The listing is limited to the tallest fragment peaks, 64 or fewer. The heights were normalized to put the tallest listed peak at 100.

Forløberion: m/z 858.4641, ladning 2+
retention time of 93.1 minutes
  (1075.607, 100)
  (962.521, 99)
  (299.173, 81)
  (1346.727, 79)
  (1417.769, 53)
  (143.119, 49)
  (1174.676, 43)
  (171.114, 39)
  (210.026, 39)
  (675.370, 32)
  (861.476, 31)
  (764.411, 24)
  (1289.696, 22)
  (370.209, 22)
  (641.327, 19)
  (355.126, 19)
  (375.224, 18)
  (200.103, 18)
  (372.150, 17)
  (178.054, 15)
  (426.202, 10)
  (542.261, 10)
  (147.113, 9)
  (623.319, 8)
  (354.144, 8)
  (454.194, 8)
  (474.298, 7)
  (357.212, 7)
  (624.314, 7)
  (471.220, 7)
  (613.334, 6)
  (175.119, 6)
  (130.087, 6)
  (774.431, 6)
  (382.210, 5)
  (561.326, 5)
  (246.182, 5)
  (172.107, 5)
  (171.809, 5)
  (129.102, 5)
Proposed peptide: GIQAGDVITSVNSVEVK, 99%
Formula: C73H126N20O27 | Mass error: +2.0 ppm | Matched intensity: 87% | Bonds covered: 15 of 16 | Precursor neutral mass: 1714.914 Da | Order taken from the database: G1-I2
Annotated peaks:
  (1075.607, 100) "y10"
  (962.521, 99) "y9"
  (299.173, 81) "b3"
  (1346.727, 79) "y13"
  (1417.769, 53) "y14"
  (143.119, 49) "a2"
  (1174.676, 43) "y11"
  (171.114, 39) "b2"
  (210.026, 39) "unassigned"
  (675.370, 32) "y6"
  (861.476, 31) "y8"
  (764.411, 24) "y15-H2O²⁺"
  (1289.696, 22) "y12"
  (370.209, 22) "b4"
  (641.327, 19) "b7"
  (355.126, 19) "unassigned"
  (375.224, 18) "y3"
  (200.103, 18) "internal QA"
  (372.150, 17) "internal QAGD"
  (178.054, 15) "unassigned"
  (426.202, 10) "unassigned"
  (542.261, 10) "b6"
  (147.113, 9) "y1"
  (623.319, 8) "b7-H2O"
  (354.144, 8) "unassigned"
  (454.194, 8) "unassigned"
  (474.298, 7) "y4"
  (357.212, 7) "y3-H2O"
  (624.314, 7) "unassigned"
  (471.220, 7) "unassigned"
  (613.334, 6) "a7"
  (175.119, 6) "unassigned"
  (130.087, 6) "y1-NH3"
  (774.431, 6) "y7"
  (382.210, 5) "unassigned"
  (561.326, 5) "y5"
  (246.182, 5) "y2"
  (172.107, 5) "internal QA-CO"
  (171.809, 5) "unassigned"
  (129.102, 5) "y1-H2O"

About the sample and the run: Enzymatic digestion was performed using trypsin. Analysis was carried out on Q Exactive.